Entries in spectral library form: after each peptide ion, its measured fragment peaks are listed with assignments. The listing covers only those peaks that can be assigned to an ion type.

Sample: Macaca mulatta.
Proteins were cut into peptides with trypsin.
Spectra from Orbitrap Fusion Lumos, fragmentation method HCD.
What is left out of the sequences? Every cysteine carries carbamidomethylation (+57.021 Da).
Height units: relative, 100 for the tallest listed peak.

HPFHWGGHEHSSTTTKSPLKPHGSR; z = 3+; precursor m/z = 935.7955
[235.119, 98] (b2);
[285.135, 10] (int. FH);
[364.178, 100] (b3-H2O);
[382.189, 16] (b3);
[489.780, 8] (y9++);
[553.287, 63] (y5);
[681.384, 8] (y6);
[792.430, 9] (y15++);
[841.368, 9] (b15-H2O++);
[857.768, 17] (y23+++);
[860.962, 11] (y16++);
[890.113, 34] (y24+++);
[891.521, 76] (y8);
[905.413, 10] (b16-H2O++);
[905.923, 13] (b16-H2O++ iso1);
[914.429, 9] (b16++);
[929.798, 91] (parent-H2O+++);
[978.554, 70] (y9);
[1051.037, 23] (y20++);
[1085.475, 10] (b9);
[1106.655, 28] (y10);
[1118.055, 8] (b20-H2O++);
[1144.077, 25] (y21++);
[1207.702, 21] (y11);
[1212.608, 53] (y22++);
[1286.143, 45] (y23++);
[1308.756, 16] (y12);
[1409.792, 10] (y13);
[1496.827, 12] (y14);
[1583.855, 13] (y15)
Est. probability: 0.99

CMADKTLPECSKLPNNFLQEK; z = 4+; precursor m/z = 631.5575
[199.108, 11] (int. PE-CO);
[227.103, 17] (int. PE);
[264.084, 33] (a2);
[292.079, 21] (b2);
[363.116, 11] (b3);
[495.257, 15] (y8++);
[517.299, 20] (y4);
[568.621, 56] (y14+++);
[602.266, 17] (int. PECSK);
[664.365, 11] (y5);
[689.278, 11] (b6-H2O);
[690.266, 11] (b6-NH3);
[707.287, 26] (b6);
[715.346, 24] (int. PECSKL);
[739.381, 29] (y12++);
[744.717, 22] (y19+++);
[803.904, 13] (y13++);
[820.373, 23] (b7);
[852.427, 80] (y14++);
[989.507, 100] (y8);
[1102.587, 24] (y9)
Est. probability: 0.99